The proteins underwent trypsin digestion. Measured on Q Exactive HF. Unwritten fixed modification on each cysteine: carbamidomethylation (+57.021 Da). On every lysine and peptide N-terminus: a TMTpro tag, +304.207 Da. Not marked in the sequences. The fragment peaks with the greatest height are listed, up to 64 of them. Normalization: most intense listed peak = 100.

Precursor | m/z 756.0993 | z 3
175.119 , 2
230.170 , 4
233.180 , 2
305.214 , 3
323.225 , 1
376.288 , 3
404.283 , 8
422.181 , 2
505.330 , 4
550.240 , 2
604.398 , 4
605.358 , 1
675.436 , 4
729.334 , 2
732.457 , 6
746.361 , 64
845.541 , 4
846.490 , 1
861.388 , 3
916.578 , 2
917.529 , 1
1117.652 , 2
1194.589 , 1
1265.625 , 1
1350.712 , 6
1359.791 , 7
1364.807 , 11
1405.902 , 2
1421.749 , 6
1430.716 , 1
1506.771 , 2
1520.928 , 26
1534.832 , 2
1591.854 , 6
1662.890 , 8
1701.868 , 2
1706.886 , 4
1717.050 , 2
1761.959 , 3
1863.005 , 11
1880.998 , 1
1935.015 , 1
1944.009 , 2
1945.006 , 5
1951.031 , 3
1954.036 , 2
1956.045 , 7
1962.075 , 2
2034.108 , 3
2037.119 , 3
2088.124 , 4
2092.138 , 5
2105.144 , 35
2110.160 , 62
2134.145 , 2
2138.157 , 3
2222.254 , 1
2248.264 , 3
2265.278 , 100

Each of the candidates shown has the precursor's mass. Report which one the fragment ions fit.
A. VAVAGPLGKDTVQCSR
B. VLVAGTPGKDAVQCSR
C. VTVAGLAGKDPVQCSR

(C)
b and y ion matches: 7 for A, 9 for B and 22 for C.

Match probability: 99%
Fragment assignments:
y1: 175.119
tag ion: 305.214
a1: 376.288
b1: 404.283
y3: 422.181
b2: 505.330
y4: 550.240
b3: 604.398
internal GKD: 605.358
b4: 675.436
y6-NH3: 729.334
b5: 732.457
y6: 746.361
b6: 845.541
y7: 861.388
b7: 916.578
y9: 1350.712
b9: 1405.902
y10: 1421.749
b10: 1520.928
y11: 1534.832
y12: 1591.854
y13: 1662.890
b12: 1717.050
y14: 1761.959
y15: 1863.005